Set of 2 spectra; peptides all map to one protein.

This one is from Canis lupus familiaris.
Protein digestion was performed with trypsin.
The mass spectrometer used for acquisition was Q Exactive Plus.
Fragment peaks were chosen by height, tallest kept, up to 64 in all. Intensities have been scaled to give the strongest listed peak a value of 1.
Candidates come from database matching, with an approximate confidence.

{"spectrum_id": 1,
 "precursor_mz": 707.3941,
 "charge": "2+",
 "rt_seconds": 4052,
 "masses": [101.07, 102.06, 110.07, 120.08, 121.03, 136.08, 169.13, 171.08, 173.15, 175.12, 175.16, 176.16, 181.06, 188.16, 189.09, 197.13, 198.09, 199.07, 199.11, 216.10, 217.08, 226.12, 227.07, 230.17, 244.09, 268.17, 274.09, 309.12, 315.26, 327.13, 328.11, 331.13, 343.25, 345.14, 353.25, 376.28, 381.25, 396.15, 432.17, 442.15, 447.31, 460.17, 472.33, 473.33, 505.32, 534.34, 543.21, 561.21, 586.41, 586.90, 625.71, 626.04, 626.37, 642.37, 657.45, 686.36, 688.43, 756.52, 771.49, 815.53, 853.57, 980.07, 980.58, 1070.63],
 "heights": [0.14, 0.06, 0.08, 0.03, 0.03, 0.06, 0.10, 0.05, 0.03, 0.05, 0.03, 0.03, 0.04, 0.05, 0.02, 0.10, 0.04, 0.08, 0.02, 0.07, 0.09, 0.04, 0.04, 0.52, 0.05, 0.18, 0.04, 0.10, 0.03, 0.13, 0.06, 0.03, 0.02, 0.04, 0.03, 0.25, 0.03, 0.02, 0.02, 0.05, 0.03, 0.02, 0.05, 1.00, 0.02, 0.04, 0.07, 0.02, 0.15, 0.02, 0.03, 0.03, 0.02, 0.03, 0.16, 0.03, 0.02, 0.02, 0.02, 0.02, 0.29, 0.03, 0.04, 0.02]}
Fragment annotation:
immonium Q: 101.07
a1: 102.06
int PV-28: 169.13
a2: 189.09
int PV: 197.13
int SQ-18: 198.09
b2-18: 199.07
int TP: 199.11
int SQ: 216.10
b2: 217.08
cleaved tag: 230.17
int QD: 244.09
int PVA: 268.17
b3-18: 327.13
b3-17: 328.11
int SQD: 331.13
b3: 345.14
y1: 376.28
int PVAL: 381.25
a4: 432.17
b4-18: 442.15
b4: 460.17
y2: 473.33
b5-18: 543.21
b5: 561.21
y3: 586.41
y4: 657.45
y5: 756.52
y6: 853.57
Suggested sequence: ESQDTPVALPK[TMT6plex]
Estimated confidence: 0.99

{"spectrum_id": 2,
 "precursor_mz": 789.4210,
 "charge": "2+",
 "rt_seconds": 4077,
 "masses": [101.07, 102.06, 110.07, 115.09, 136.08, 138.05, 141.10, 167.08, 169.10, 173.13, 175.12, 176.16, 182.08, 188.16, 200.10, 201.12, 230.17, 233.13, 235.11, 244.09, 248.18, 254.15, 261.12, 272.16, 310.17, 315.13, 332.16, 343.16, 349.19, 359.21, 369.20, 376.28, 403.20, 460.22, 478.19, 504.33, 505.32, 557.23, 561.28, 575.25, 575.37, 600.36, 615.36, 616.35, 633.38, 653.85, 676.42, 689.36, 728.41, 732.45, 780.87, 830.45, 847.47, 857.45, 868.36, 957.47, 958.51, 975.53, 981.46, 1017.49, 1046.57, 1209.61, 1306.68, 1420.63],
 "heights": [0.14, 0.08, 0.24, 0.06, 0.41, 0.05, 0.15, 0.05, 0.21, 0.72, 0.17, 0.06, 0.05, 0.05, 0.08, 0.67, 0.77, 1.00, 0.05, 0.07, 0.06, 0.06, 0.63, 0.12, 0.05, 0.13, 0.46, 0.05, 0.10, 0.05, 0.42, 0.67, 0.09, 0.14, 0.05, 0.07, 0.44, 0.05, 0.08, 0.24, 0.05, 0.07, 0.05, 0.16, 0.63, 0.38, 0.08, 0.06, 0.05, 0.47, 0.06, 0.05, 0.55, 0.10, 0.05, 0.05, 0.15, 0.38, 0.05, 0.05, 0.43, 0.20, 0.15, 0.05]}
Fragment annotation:
immonium Q: 101.07
immonium E: 102.06
immonium Y: 136.08
int AP-28: 141.10
int AP: 169.10
a2: 173.13
int AQ: 200.10
b2: 201.12
cleaved tag: 230.17
int PY-28: 233.13
int YA: 235.11
int QD: 244.09
b3-18: 254.15
int PY: 261.12
b3: 272.16
int AQD: 315.13
int APY: 332.16
int QDV: 343.16
y1: 376.28
int APYA: 403.20
int PYAQ: 460.22
int YAQD: 478.19
y2: 505.32
int PYAQD: 575.25
y3-18: 615.36
y3-17: 616.35
y3: 633.38
y9^2: 653.85
y10^2: 689.36
y4: 732.45
y5-17: 830.45
y5: 847.47
y6-17: 958.51
y6: 975.53
y7: 1046.57
y9: 1306.68
Suggested sequence: SLAPYAQDVQEK[TMT6plex]
Estimated confidence: 0.99

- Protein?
  Apolipoprotein A-IV (APOA4, E2RE76).

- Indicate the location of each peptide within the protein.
  SLAPYAQDVQEK (216-227), ESQDTPVALPK (356-366).

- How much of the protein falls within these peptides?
  6% of the sequence (23 out of 378 residues).